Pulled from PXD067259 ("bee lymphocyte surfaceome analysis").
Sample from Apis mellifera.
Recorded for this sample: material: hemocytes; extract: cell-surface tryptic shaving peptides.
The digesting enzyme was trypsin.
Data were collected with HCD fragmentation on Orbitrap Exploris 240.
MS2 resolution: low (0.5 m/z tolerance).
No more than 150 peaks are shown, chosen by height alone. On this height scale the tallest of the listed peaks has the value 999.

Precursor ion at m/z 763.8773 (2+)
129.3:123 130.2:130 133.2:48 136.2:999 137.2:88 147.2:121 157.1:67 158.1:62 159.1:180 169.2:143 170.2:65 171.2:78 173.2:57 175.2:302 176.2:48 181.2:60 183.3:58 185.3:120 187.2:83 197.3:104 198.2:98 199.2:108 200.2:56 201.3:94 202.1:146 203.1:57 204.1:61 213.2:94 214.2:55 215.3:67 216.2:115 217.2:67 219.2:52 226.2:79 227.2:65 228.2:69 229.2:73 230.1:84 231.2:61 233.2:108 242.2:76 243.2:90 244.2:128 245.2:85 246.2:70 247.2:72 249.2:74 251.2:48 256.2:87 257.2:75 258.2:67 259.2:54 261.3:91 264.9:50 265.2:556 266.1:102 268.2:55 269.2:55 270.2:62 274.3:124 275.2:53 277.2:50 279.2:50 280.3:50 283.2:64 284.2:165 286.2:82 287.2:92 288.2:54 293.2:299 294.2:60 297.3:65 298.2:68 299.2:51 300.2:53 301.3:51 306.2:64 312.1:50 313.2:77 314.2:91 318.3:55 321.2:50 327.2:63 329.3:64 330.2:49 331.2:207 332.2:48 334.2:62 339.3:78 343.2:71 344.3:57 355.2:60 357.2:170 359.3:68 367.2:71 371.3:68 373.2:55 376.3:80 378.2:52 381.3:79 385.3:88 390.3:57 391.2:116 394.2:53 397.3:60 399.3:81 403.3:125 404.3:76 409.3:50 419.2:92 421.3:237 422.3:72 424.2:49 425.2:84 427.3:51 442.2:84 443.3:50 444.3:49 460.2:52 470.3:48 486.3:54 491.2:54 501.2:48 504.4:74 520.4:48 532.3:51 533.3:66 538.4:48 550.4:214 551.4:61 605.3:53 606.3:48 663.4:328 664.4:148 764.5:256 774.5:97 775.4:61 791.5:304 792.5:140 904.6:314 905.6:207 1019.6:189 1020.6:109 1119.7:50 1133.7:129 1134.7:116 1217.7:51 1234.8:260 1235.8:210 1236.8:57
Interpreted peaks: y1 at 175.2 | y2 at 274.3 | y3 at 421.3 | y4 at 550.4 | y5 at 663.4 | y6 at 791.5 | y7 at 904.6 | y8 at 1019.6 | y9 at 1133.7 | y10 at 1234.8 | b2 at 293.2 | b3 at 394.2 | y2-H2O at 256.2 | y3-H2O at 403.3 | y4-H2O at 532.3 | y4-NH3 at 533.3 | y6-NH3 at 774.5 | y10-NH3 at 1217.7 | b3-H2O at 376.3 | b4-NH3 at 491.2 | b5-H2O at 605.3 | a2 at 265.2 | y3 isotope at 422.3 | y4 isotope at 551.4 | y5 isotope at 664.4 | y6-NH3 isotope at 775.4 | y6 isotope at 792.5 | y7 isotope at 905.6 | y8 isotope at 1020.6 | y9 isotope at 1134.7 | y10 isotope at 1235.8
Interpretation: YETNDLQLEFVR - 99%
PTMs: none | Formula: C68H103N17O23 | Calculated monoisotopic mass: 1525.7413 Da | Precursor mass error: -0.8 ppm | Matched intensity: 34% | Backbone bonds with an ion: 10 of 11 | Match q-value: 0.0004 | Protein: Dolichyl-diphosphooligosaccharide--protein glycosyltransferase 48 kDa subunit (552051, A0A7M7IM62) | Species: Apis mellifera | Observed mass: 1525.740 Da | Termini: one end was not made by the enzyme